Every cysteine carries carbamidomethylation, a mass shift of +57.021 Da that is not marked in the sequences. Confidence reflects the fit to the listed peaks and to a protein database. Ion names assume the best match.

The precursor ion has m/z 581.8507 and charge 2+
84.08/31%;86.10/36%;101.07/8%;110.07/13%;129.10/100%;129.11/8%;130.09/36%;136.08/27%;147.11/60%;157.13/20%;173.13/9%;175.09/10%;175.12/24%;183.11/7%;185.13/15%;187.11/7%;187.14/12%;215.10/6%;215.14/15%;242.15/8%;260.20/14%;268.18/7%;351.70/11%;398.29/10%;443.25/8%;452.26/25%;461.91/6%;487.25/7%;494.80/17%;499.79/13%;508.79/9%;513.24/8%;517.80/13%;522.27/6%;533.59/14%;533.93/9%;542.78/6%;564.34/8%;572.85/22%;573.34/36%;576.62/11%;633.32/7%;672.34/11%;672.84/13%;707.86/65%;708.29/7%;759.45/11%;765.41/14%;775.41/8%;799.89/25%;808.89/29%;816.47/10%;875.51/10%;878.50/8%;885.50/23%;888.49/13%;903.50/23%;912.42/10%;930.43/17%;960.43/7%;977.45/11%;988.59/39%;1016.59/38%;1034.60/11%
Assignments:
- 147.11: y1 +K
- 260.20: y2 +L
- 765.41: y7
- 878.50: y8 +I
- 1034.60: y9 +R
- 517.80: y9++
- 398.29: b3 +KRI
- 759.45: b6 +PTY
- 816.47: b7 +G
- 903.50: b8 +S
- 452.26: b8++
- 1016.59: b9 +L
- 508.79: b9++
- 129.10: y1-H2O
- 130.09: y1-NH3
- 268.18: b2-NH3
- 885.50: b8-H2O
- 443.25: b8-H2O++
- 499.79: b9-H2O++
- 875.51: a8
- 988.59: a9
- 572.85: parent-H2O++
- 573.34: parent-NH3++
- 84.08: imm(K-NH3)
- 86.10: imm(L/I)
- 136.08: imm(Y)
Candidates:
- KRIPTYGSLK [50%]
- KRLPTYGSLK [50%]
The sequence fits with Ile and with Leu.
Precursor neutral mass: 1161.687 Da

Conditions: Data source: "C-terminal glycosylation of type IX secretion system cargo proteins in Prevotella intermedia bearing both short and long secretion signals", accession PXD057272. The sample originates from Prevotella intermedia ATCC 25611 = DSM 20706. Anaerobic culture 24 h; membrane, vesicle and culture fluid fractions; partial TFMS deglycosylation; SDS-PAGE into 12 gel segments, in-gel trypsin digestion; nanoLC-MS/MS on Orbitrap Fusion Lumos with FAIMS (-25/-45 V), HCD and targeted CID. Cleavage enzyme: trypsin. Acquisition was done on Orbitrap Fusion Lumos.